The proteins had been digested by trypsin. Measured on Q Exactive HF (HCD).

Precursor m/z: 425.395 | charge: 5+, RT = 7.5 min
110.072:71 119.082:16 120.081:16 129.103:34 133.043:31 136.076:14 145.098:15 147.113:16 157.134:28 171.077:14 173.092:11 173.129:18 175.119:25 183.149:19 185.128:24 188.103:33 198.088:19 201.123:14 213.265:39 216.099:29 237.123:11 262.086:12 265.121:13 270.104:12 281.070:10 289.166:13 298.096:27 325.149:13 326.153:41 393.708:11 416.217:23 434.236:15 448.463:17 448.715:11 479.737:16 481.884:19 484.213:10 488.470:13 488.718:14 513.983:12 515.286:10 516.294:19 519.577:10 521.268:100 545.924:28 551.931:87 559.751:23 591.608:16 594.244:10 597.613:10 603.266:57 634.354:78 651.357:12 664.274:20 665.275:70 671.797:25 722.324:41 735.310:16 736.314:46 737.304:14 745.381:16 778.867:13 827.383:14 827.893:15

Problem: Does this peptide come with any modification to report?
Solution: Affirmative: carbamidomethylation on C3, carbamidomethylation on C10 and carbamidomethylation on C12.

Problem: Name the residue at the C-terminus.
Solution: R, arginine.

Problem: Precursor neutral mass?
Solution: Subtract 1.00728 from the m/z and multiply the result by 5: 2121.939 Da.

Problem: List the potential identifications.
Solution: ATC(cam)HPLTHSC(cam)QC(cam)RPGAGGR
Reliability: 0.99

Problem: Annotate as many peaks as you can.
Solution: imm H = 110.072, imm C(cam) = 133.043, a2 = 145.098, b2 = 173.092, y1 = 175.119, y3 = 289.166, y9++ = 479.737, y13+++ = 481.884, y14+++ = 519.577, y15+++ = 551.931, y10++ = 559.751, y16+++ = 597.613, y11++ = 603.266, y12++ = 671.797, y13++ = 722.324, y14++ = 778.867, y15++ = 827.383

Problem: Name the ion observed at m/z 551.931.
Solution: The peak at m/z 551.931 is the ion y15+++, which here means the last 15 residues (PLTHSCQCRPGAGGR), charge 3+.